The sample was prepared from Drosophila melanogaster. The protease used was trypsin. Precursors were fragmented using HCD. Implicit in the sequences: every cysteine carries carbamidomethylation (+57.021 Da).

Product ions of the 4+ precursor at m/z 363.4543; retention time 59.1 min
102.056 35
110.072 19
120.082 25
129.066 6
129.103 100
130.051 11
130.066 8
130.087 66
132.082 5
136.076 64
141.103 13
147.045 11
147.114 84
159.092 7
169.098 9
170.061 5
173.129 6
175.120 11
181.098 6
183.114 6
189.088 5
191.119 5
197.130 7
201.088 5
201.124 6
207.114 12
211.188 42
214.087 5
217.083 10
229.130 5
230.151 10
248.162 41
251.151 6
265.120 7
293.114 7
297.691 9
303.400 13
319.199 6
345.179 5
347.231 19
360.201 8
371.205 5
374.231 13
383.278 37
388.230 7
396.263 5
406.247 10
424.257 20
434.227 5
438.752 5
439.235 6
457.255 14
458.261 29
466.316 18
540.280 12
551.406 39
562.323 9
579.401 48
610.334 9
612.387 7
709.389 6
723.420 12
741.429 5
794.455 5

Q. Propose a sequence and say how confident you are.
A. VRDKLYEAEVTK
Estimated confidence: confident

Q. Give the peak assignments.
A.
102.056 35 imm E
110.072 19 ?
120.082 25 b2-NH3++
129.066 6 ?
129.103 100 y1-H2O
130.051 11 ?
130.066 8 ?
130.087 66 y1-NH3
132.082 5 ?
136.076 64 imm Y
141.103 13 ?
147.045 11 ?
147.114 84 y1
159.092 7 ?
169.098 9 ?
170.061 5 ?
173.129 6 ?
175.120 11 ?
181.098 6 ?
183.114 6 ?
189.088 5 ?
191.119 5 ?
197.130 7 ?
201.088 5 ?
201.124 6 ?
207.114 12 ?
211.188 42 ?
214.087 5 ?
217.083 10 ?
229.130 5 ?
230.151 10 y2-H2O
248.162 41 y2
251.151 6 ?
265.120 7 ?
293.114 7 ?
297.691 9 b5-H2O++
303.400 13 ?
319.199 6 ?
345.179 5 ?
347.231 19 y3
360.201 8 ?
371.205 5 b3
374.231 13 ?
383.278 37 ?
388.230 7 b6++
396.263 5 ?
406.247 10 ?
424.257 20 ?
434.227 5 ?
438.752 5 ?
439.235 6 ?
457.255 14 ?
458.261 29 y4-H2O
466.316 18 ?
540.280 12 ?
551.406 39 ?
562.323 9 ?
579.401 48 ?
610.334 9 ?
612.387 7 b5
709.389 6 ?
723.420 12 ?
741.429 5 ?
794.455 5 ?

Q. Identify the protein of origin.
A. Aminomethyltransferase (Gcst, Q5BII9), residues 384 to 395.

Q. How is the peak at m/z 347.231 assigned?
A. The peak at m/z 347.231 is assigned to y3, which represents the last 3 residues (VTK), charge 1+.